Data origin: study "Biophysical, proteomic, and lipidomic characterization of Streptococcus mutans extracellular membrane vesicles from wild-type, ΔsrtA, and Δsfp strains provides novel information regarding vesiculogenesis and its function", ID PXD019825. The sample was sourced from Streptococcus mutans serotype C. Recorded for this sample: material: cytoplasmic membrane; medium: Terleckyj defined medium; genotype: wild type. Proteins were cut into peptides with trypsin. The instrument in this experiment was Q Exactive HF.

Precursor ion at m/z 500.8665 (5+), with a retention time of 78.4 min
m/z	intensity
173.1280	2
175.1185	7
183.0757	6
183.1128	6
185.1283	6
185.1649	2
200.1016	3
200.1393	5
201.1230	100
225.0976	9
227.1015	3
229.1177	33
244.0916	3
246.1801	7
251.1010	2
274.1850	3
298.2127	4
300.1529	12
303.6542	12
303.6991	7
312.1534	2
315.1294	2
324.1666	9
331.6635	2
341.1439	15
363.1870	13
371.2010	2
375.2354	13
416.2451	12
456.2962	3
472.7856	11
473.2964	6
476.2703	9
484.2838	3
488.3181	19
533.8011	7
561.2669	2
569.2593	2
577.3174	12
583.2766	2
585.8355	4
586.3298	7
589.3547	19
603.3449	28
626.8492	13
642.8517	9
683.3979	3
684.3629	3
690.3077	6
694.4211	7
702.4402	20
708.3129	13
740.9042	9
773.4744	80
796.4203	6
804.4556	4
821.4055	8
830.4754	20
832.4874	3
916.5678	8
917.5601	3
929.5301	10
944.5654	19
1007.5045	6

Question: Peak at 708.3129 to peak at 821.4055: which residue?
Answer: The two peaks differ by 113.0926; this matches leucine or isoleucine (L/I), residue mass 113.0841.

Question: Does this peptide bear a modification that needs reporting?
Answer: The answer is no.

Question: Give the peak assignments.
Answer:
  246.1801 y2 +VK
  830.4754 y8
  929.5301 y9 +V
  533.8011 y10++ +H
  577.3174 y11++ +S
  626.8492 y12++ +V
  683.3979 y13++ +I
  740.9042 y14++ +D
  200.1393 b2 +AK
  708.3129 b6
  821.4055 b7 +L
  796.4203 y15-NH3++
  183.1128 b2-NH3
  561.2669 b5-H2O
  690.3077 b6-H2O

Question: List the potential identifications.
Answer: AKDYTELAQDIVSHVGGKDNIVK
Confidence: very high
Likely also present: DIALLLSEK (2+), giving b2 229.1177, b3 300.1529, y3 363.1870, y4 476.2703, y5 589.3547, y6 702.4402, y7 773.4744